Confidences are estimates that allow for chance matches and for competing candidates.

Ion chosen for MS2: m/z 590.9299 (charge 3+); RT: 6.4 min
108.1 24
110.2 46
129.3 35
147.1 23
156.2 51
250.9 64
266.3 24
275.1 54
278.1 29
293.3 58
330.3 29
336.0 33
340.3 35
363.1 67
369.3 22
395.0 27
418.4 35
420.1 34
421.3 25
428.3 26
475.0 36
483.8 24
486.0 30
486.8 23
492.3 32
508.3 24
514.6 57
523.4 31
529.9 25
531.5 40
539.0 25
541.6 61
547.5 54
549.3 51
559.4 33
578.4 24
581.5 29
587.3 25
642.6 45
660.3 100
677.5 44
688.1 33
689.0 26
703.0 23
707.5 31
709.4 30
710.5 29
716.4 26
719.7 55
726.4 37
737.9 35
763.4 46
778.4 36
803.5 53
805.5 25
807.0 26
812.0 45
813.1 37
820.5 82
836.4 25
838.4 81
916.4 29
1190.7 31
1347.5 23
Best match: MPSHQGAEQQQQQHH
Estimated confidence: 0.99
PTMs: none; Formula: C71H107N27O25S; Theoretical neutral mass: 1769.7652 Da; Precursor mass error: +1.5 ppm; Backbone bonds with an ion: 11 of 14; Measured neutral mass: 1769.768 Da; Termini: one end was not made by the enzyme; Order not fixed by the main ion series: P2-S3, H4-Q5, G6-A7
Assignments: y1 +H = 156.2, y2 +H = 293.3, y2^2 = 147.1, y3 +Q = 421.3, y4 +Q = 549.3, y5 +Q = 677.5, y6 +Q = 805.5, y10 = 1190.7, y12^3 +HQ = 486.0, y14^2 +PS = 820.5, b5 = 581.5, b7 +GA = 709.4, b8 +E = 838.4, b8^2 = 420.1, b9^2 +Q = 483.8, b10-18^2 = 539.0, y2-18 or y4^2 = 275.1, immonium H = 110.2

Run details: The sample material stems from Homo sapiens. The enzyme used for digestion was trypsin. Acquisition details: instrument Orbitrap Fusion, fragmentation HCD. The fragment scans are low resolution (about ±0.5 m/z).